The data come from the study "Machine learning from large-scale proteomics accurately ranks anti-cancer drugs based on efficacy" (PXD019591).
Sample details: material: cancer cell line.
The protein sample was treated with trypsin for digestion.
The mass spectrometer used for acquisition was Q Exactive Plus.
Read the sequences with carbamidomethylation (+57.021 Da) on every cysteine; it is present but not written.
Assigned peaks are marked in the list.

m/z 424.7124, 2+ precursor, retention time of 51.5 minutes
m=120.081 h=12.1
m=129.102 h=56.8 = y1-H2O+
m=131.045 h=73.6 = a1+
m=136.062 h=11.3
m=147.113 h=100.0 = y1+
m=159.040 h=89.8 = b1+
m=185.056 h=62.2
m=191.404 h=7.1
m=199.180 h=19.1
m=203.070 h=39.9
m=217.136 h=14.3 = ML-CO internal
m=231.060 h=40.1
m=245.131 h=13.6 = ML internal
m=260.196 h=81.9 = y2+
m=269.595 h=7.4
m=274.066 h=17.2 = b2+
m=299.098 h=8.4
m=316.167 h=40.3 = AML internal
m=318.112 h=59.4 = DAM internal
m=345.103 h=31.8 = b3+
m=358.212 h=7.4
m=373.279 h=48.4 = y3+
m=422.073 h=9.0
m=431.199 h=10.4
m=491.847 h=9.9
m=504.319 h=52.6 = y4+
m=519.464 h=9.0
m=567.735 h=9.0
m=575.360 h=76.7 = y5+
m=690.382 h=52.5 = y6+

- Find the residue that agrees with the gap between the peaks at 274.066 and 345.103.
  Difference 71.037, in line with alanine (A) (residue mass 71.037).

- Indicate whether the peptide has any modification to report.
  Yes, the peptide carries carbamylation on the N-terminus.

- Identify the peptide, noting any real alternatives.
  1) (carb)-DDAMLLK - 90%

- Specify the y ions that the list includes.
  y1, y2, y3, y4, y5 and y6.